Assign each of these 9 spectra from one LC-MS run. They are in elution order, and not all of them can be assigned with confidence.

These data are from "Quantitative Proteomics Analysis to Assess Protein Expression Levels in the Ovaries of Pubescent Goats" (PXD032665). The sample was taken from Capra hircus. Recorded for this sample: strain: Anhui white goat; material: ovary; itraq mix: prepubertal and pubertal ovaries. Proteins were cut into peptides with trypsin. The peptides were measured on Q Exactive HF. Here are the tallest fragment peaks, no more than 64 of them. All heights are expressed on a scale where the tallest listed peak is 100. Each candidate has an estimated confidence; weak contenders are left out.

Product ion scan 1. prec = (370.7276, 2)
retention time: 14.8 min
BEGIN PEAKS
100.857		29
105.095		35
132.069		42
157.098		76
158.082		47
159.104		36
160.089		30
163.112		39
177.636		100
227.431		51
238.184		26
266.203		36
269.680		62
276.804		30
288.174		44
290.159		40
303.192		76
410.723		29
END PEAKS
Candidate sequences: no peptide assigned
Precursor neutral mass: 739.441 Da

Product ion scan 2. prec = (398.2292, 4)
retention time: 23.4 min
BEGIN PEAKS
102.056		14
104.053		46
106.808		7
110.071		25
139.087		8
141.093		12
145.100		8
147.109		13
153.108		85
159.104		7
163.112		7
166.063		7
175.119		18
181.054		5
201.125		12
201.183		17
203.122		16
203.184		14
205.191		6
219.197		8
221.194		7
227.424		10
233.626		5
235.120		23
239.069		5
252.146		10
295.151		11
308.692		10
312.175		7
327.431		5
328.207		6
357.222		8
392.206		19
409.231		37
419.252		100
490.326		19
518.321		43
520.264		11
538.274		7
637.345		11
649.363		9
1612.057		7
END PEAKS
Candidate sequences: not identified
Precursor neutral mass: 1588.888 Da

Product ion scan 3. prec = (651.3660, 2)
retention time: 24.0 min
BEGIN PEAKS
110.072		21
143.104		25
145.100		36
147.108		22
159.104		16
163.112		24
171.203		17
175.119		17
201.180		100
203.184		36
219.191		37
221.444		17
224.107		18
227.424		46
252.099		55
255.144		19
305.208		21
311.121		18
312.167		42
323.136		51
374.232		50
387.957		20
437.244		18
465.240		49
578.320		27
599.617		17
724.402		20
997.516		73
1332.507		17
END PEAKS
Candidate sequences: unidentified
Precursor neutral mass: 1300.717 Da

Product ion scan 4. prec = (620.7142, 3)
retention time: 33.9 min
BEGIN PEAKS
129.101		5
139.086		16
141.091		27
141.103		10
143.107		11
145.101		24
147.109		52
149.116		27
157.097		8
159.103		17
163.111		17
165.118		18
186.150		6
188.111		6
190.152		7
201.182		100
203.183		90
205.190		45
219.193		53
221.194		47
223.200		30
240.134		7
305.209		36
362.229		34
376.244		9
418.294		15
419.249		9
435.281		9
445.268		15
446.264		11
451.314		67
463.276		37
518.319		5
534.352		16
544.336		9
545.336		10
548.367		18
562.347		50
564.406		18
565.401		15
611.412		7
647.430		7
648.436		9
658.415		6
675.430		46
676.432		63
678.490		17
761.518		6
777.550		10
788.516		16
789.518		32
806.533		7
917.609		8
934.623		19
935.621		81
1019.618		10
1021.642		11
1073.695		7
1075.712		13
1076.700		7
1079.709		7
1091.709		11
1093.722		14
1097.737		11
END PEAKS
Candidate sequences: not identified
Precursor neutral mass: 1859.121 Da

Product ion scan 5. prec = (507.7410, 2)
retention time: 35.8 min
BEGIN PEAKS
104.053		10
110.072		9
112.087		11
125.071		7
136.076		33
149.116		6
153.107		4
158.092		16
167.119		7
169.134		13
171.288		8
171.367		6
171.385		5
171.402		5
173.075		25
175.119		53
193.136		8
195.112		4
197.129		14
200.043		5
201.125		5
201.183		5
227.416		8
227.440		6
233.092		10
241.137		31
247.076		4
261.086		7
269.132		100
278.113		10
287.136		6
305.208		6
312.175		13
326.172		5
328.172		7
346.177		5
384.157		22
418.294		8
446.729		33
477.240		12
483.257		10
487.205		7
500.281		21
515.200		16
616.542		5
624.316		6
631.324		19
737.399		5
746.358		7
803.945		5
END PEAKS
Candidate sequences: unknown
Precursor neutral mass: 1013.467 Da

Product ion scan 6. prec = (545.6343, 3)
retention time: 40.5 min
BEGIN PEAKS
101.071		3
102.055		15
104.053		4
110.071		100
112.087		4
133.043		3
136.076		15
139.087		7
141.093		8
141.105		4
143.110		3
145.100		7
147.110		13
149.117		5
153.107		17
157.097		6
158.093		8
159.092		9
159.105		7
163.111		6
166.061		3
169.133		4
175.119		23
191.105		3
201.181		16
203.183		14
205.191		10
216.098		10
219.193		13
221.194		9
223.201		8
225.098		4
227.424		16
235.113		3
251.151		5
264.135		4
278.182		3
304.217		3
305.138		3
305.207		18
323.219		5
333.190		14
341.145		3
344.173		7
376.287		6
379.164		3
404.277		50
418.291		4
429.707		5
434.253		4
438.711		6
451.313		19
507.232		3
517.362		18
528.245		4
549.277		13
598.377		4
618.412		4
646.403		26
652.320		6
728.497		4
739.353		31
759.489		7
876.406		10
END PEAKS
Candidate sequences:
1. [+304.2054]-VIEIHSQYWR, probability 95%
Theoretical neutral mass: 1633.8883 Da | Explained intensity: 56% | Precursor neutral mass: 1633.881 Da | Residues the ladder does not order: Q7-W9
Ion assignments:
- immonium H, 110.071
- b1, 404.277
- y5, 739.353
- b3, 646.403
- y1, 175.119
- b2, 517.362
- immonium E, 102.055
- immonium Y, 136.076
- y6, 876.406
- internal-SQ, 216.098
- immonium W, 159.092
- y1-NH3, 158.093
- b4, 759.489
- y2-NH3, 344.173
- y4, 652.320
- y6++, 438.711
- a1, 376.287
- internal-IH, 251.151
- y6-H2O++, 429.707
- immonium R-NH3, 112.087
- a3, 618.412
- internal-HS, 225.098
- y3-NH3, 507.232
- immonium Q, 101.071

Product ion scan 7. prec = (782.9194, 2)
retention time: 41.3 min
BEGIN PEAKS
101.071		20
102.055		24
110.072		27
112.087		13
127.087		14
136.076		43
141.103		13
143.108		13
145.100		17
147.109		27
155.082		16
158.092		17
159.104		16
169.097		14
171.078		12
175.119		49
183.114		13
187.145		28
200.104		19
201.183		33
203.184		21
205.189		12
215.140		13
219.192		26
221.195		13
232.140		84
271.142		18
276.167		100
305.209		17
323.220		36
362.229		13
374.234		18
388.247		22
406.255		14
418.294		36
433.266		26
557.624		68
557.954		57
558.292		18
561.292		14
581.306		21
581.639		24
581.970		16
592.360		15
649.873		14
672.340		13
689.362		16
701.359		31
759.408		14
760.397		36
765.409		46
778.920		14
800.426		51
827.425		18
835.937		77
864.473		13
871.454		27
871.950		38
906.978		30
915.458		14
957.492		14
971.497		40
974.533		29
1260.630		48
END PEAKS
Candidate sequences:
1. [+304.2054]-TLMDVPTVGDGR, probability 85%
Theoretical neutral mass: 1563.8233 Da | Explained intensity: 19% | Precursor neutral mass: 1563.824 Da | Residues the ladder does not order: L2-M3, P6-D10
Ion assignments:
- y2, 232.140
- y8, 800.426
- y1, 175.119
- b4, 765.409
- y7, 701.359
- y1-NH3, 158.092
- b1, 406.255
- y9, 915.458
- immonium R-NH3, 112.087
- b5, 864.473

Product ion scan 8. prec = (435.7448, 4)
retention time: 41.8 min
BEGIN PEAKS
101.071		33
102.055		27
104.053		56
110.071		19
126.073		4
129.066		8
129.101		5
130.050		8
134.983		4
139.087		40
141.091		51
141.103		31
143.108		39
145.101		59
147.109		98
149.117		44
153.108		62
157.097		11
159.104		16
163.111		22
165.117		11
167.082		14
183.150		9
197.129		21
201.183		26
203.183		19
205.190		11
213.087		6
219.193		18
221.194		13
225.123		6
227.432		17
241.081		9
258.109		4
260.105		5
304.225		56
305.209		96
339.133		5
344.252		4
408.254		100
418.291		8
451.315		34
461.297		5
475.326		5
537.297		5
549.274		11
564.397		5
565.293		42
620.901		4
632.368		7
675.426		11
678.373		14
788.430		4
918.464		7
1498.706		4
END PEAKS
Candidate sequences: unidentified
Precursor neutral mass: 1738.950 Da

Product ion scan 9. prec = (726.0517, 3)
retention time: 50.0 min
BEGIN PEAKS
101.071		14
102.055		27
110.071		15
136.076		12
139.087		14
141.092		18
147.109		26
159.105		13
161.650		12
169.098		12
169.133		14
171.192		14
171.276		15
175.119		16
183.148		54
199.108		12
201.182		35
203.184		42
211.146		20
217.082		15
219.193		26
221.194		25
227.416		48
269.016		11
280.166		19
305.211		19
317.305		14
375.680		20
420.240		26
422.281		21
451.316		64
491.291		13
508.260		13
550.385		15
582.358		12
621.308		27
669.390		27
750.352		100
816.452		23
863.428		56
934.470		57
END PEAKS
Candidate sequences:
1. [+304.2054]-DSNELAPLSEFSMK[+304.2054], probability 99%
Theoretical neutral mass: 2175.1343 Da | Explained intensity: 44% | Protein's organism: Capra hircus | Precursor neutral mass: 2175.133 Da | Residues the ladder does not order: S2-N3, P7-E10
Ion assignments:
- b4, 750.352
- y1, 451.316
- b6, 934.470
- b5, 863.428
- b3, 621.308
- y3, 669.390
- immonium E, 102.055
- b1, 420.240
- y4, 816.452
- whole tag, 305.211
- y6-NH3++, 508.260
- y2, 582.358